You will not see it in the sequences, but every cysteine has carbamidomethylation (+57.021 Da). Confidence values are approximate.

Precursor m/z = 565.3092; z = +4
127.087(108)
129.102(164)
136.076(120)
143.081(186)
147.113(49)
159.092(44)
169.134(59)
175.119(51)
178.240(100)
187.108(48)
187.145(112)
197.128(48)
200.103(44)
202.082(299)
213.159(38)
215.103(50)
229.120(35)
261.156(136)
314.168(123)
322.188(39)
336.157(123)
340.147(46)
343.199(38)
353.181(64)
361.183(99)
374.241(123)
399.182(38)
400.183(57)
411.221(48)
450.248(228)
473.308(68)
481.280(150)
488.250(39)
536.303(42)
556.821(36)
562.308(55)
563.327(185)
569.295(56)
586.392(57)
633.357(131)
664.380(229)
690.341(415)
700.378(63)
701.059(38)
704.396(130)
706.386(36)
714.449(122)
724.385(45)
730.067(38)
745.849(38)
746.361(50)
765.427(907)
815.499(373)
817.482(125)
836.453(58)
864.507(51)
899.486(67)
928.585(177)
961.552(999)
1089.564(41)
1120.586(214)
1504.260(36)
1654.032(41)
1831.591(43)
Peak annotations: b2 at 143.081, PV-CO internal at 169.134, y1 at 175.119, PV internal at 197.128, AQ internal at 200.103, LD internal at 229.120, y2 at 322.188, TIQ internal at 343.199, b4 at 400.183, y3 at 450.248, y8++ at 481.280, y9-H2O++ at 536.303, y4 at 563.327, y5 at 664.380, y12++ at 724.385, y6 at 765.427, y14-NH3++ at 836.453, y7 at 864.507, y8 at 961.552
Best hit: AAQEAVKLDDKQPVTTIQFR [99%]
Formula: C99H164N28O32 | Calculated mass: 2257.2066 Da | Matched intensity: 44% | Cleavages seen: 11 of 19 | Taxon: Trichoplusia ni | Residues the ladder does not order: Q3-E4, A5-L8, D9-Q12

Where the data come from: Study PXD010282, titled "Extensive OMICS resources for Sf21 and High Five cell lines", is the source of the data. The study's record names Spodoptera frugiperda and Trichoplusia ni. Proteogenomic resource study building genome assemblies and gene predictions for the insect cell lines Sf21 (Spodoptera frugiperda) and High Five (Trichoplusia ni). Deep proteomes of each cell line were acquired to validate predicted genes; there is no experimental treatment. The sample: strain: High Five; material: cells; extract: tryptic peptides, high pH reversed-phase prefractionated; method: MaxQuant Andromeda peak list, HCD FTMS. enzyme=trypsin. Fragment m/z values are singly charged equivalents where a charge could be assigned, and as recorded otherwise.